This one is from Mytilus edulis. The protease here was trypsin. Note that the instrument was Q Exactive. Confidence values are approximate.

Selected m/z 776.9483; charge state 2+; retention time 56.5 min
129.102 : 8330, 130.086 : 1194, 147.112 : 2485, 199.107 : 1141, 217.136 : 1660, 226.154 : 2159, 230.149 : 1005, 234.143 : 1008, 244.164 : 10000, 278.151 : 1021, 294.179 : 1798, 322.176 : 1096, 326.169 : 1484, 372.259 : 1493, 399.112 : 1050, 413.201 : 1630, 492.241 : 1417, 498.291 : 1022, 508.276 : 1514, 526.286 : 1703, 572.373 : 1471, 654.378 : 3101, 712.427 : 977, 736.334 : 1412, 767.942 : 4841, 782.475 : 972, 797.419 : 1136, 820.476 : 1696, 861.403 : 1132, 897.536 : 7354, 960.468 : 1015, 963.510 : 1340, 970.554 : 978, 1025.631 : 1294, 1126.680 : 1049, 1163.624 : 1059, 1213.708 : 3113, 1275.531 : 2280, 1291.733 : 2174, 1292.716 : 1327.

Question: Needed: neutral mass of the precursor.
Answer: First m/z − 1.00728, then × 2: 1551.882 Da.

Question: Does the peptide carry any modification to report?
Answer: No, none to report.

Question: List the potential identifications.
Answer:
#1 EPISTKPLDSIKPK: secure

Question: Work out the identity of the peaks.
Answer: y1-H2O (129.10); y1-NH3 (130.09); y1 (147.11); a2 (199.11); y2-H2O (226.15); internal TK (230.15); y2 (244.16); b3-H2O (322.18); internal PLD (326.17); y3 (372.26); internal PLDS (413.20); internal PLDSI (526.29); y5 (572.37); internal PLDSIK (654.38); y13^2 (712.43); precursor-H2O^2 (767.94); y7-H2O (782.48); y8 (897.54); b9-H2O (963.51); y9 (1025.63); y10 (1126.68); b11-H2O (1163.62); y11 (1213.71)

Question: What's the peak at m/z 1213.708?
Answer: m/z 1213.708 corresponds to y11, i.e. the last 11 residues (STKPLDSIKPK), charge 1+.

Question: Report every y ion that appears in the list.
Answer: y1, y2, y3, y5, y8, y9, y10, y11 and y13.